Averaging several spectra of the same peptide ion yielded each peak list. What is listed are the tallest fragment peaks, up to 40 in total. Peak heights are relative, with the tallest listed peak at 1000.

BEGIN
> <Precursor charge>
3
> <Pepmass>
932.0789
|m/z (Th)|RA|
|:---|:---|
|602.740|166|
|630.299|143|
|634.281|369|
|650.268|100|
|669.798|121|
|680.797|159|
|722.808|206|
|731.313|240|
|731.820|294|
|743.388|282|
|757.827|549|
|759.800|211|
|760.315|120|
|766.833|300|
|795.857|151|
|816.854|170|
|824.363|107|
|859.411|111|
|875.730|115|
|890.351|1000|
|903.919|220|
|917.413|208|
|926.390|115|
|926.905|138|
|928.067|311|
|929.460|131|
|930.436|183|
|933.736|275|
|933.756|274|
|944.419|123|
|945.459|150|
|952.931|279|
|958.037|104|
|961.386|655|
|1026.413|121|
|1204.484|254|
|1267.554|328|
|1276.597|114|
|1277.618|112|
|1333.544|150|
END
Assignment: SLGVESGIDSSMLGQEGWAGDENAGDGR
Confidence in the match: 90%
Modifications: none; Molecular formula: C113H176N34O47S; Calculated monoisotopic mass: 2793.2148 Da; Share of listed intensity explained: 44%; Bond coverage: 9 of 27
Peaks accounted for:
602.740  y12^2
630.299  b7
731.313  y14^2
731.820  y14^2 iso1
743.388  b8
759.800  y15^2
890.351  y9
926.390  p-NH3^3
945.459  b10
961.386  y10
1026.413  y20^2
1204.484  y12
1276.597  b13
1277.618  b13 iso1
1333.544  y13

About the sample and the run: Species of origin: Zea mays. Fragmentation: CID.